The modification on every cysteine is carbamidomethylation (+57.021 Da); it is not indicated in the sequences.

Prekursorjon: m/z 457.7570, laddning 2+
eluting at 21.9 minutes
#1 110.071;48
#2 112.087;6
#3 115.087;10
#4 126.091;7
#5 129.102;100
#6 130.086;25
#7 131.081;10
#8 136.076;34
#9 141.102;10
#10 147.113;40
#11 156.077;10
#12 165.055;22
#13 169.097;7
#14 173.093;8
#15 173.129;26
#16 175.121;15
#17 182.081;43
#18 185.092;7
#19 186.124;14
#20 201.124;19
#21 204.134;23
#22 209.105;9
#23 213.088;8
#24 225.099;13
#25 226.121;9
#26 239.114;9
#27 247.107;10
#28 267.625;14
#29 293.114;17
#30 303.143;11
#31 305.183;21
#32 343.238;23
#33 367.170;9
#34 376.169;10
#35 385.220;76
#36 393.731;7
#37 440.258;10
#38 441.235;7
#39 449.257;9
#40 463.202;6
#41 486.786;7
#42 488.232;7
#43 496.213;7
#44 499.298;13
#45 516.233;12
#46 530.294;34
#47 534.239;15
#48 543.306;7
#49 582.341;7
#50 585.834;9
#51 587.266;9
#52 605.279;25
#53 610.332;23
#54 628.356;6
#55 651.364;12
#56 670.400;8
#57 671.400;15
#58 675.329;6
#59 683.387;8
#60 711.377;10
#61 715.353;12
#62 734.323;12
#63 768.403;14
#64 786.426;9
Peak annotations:
imm R-NH3	112.09
y1-H2O	129.10
y1-NH3	130.09
y1	147.11
y2-H2O	186.12
y2	204.13
y3	305.18
b3	385.22
y5	530.29
a5	582.34
b5	610.33
a6	683.39
b6	711.38
b7	768.40
Hits:
1. RIDPQTGK (prob. 0.95)
Mods: none
Molecular formula: C38H67N13O13
Calculated monoisotopic mass: 913.4981 Da
Share of listed intensity explained: 38%
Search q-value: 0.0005
Source protein: Regucalcin (rgn, Q6TLF6)
Observed mass: 913.499 Da
Residues the ladder does not order: R1-D3, P4-Q5

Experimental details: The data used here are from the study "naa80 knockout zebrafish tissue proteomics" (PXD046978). Sampled organism(s): Danio rerio. Experimental condition: material: gut; genotype: wild type. The protein sample was treated with trypsin for digestion. The fragmentation method was HCD, and the measurements were made on Orbitrap Exploris 480.